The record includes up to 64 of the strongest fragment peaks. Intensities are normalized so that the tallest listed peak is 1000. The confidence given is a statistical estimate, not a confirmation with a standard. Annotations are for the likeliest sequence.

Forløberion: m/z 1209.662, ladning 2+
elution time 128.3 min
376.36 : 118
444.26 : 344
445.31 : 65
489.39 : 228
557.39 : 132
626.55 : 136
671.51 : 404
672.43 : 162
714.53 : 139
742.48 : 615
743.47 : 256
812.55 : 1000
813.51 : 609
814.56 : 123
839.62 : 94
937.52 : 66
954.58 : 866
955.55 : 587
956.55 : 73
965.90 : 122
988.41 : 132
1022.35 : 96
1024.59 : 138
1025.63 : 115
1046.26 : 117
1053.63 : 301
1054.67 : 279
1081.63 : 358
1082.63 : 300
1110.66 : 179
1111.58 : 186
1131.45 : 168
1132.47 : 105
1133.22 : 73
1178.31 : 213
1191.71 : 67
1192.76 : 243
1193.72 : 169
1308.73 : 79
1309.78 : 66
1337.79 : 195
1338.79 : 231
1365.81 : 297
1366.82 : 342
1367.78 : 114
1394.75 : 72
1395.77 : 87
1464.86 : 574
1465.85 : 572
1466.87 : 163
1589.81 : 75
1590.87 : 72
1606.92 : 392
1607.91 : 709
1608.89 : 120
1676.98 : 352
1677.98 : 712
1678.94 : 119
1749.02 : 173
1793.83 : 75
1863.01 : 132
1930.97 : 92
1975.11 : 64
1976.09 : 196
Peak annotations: y1 +K[TMT6plex] at 376.36 | y2 +L at 489.39 | y3 +H at 626.55 | y4 +W at 812.55 | y6 +PD at 1024.59 | y7 +G at 1081.63 | y9 +VQ at 1308.73 | y10 +G at 1365.81 | y11 +V at 1464.86 | y13 +PD at 1676.98 | y16 +INA at 1975.11 | y16++ at 988.41 | b2 +[TMT6plex]-VD at 444.26 | b3 +I at 557.39 | b4 +N at 671.51 | b5 +A at 742.48 | b6 +P at 839.62 | b7 +D at 954.58 | b8 +V at 1053.63 | b9 +G at 1110.66 | b11 +VQ at 1337.79 | b12 +G at 1394.75 | b14 +PD at 1606.92 | b17++ +WHL at 1022.35 | b7-NH3 at 937.52 | b14-NH3 at 1589.81 | a5 at 714.53 | b10-NH3 or y8-NH3 at 1192.76 | b2 isotope at 445.31 | b4 isotope at 672.43 | b5 isotope at 743.47 | y4 isotope at 813.51 | b7 isotope at 955.55 | y7 isotope at 1082.63 | y11 isotope at 1465.85 | b14-NH3 isotope at 1590.87
Shortlist: {"[TMT6plex]-VDINAPDVGVQGPDWHLK[TMT6plex]": "99%"}
Modifications: a TMT 6/10/11-plex tag on the N-terminus and a TMT 6/10/11-plex tag on K18; Elemental formula: C104[13C]8H174N26[15N]2O31; Calculated mass: 2417.3109 Da; Bonds covered: 14 of 17; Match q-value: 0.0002; From protein: Neuroblast differentiation-associated protein AHNAK (AHNAK, Q09666); Species: Homo sapiens; Measured neutral mass: 2417.309 Da; Stretches of unproven order: V1-D2, V10-Q11, P13-D14

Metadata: The sample material stems from Homo sapiens. The digesting enzyme was trypsin. Spectra from Orbitrap Fusion, fragmentation method CID. Expect fragment mass errors of up to 0.5 m/z.